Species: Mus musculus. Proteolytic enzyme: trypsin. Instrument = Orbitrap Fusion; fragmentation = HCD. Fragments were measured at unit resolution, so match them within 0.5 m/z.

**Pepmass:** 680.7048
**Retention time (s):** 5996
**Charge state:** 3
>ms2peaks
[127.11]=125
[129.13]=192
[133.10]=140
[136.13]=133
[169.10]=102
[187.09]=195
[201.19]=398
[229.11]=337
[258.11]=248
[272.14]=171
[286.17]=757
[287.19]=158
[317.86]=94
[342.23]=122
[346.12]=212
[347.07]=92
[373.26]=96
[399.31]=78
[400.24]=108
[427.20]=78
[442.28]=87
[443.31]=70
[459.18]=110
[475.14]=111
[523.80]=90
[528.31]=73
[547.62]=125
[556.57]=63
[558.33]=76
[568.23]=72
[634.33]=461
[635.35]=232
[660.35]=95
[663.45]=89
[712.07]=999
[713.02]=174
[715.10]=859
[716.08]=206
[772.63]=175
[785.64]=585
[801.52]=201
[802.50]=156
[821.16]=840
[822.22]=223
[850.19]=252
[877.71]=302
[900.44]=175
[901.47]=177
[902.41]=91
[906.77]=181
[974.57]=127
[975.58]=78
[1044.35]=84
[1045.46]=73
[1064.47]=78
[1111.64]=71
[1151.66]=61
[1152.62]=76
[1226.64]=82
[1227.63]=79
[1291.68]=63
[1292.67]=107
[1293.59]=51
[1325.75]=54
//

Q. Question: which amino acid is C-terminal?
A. The residue is arginine (R).

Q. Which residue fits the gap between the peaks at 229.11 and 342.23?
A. The residue mass of leucine or isoleucine (L/I) is 113.08, which matches the gap of 113.12.

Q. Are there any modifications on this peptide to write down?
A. No reportable modification.

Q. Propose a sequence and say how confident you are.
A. DLIEFPVDDLELLKQPR, almost certain

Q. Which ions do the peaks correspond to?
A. {"a2": 201.19, "b2": 229.11, "y2": 272.14, "b3": 342.23, "y3": 400.24, "y7²⁺": 442.28, "y12³⁺": 475.14, "y4": 528.31, "y9²⁺": 556.57, "y11²⁺": 663.45, "y12²⁺": 712.07, "b6": 715.10, "b6 M+1": 716.08, "y13²⁺": 785.64, "b14²⁺": 821.16, "y14²⁺": 850.19, "y15²⁺": 906.77, "b9": 1044.35, "y9": 1111.64, "y10": 1226.64, "y10 M+1": 1227.63, "y11": 1325.75}

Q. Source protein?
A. Dedicator of cytokinesis protein 6 (Dock6, Q8VDR9), residues 74 to 90.

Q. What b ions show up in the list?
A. b2, b3, b6, b9 and b14.